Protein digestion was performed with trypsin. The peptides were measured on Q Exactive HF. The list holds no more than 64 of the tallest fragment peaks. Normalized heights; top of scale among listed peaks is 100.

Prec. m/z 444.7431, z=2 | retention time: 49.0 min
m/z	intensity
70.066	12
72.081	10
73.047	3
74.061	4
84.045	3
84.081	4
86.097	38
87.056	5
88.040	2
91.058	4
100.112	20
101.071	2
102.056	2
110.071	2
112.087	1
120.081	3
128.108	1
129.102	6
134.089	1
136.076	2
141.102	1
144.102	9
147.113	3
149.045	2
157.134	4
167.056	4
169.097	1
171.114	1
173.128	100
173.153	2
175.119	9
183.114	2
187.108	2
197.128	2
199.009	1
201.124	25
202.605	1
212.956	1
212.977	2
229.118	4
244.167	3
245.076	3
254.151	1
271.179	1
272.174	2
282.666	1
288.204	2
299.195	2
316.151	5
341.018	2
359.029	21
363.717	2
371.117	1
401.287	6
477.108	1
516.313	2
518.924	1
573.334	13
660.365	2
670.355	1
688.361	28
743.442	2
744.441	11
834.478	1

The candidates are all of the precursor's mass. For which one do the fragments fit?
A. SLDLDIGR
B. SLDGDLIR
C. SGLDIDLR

B.

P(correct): 0.98
Fragment matches:
175.119  y1
288.204  y2
401.287  y3
516.313  y4
573.334  y5
688.361  y6
201.124  b2
316.151  b3
271.179  y2-NH3
670.355  y6-H2O
183.114  b2-H2O
173.128  a2
229.118  LD internal
86.097  imm L/I
88.040  imm D
112.087  imm R-NH3